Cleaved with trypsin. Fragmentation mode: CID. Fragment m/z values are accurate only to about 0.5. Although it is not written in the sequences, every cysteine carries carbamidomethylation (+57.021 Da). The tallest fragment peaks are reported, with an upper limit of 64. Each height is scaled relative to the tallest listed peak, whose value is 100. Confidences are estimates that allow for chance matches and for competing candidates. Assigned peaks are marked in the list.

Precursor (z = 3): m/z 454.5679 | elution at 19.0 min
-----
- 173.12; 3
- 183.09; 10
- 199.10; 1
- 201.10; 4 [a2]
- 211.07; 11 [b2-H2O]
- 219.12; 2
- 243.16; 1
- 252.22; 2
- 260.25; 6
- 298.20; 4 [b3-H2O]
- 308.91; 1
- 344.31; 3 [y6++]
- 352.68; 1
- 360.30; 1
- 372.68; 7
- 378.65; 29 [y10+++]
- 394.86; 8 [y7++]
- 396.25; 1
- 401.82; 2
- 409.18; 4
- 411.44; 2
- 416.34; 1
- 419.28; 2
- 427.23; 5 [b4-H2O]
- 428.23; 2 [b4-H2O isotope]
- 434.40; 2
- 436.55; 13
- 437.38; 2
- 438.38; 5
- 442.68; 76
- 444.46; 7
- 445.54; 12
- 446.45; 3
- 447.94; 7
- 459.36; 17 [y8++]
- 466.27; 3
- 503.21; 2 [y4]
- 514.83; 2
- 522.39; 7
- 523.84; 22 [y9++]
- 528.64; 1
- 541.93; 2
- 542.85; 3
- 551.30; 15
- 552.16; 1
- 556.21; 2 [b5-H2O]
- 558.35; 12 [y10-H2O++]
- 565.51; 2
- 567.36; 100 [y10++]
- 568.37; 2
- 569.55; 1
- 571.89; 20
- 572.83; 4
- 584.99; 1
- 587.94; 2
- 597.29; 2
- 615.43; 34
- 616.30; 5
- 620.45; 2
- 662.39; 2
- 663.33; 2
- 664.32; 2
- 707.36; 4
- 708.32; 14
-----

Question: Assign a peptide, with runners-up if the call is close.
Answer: EVSEETAINNKK - very high, 99%

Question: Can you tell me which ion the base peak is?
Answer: The m/z 567.36 peak is y10++, meaning the last 10 residues (SEETAINNKK), charge 2+.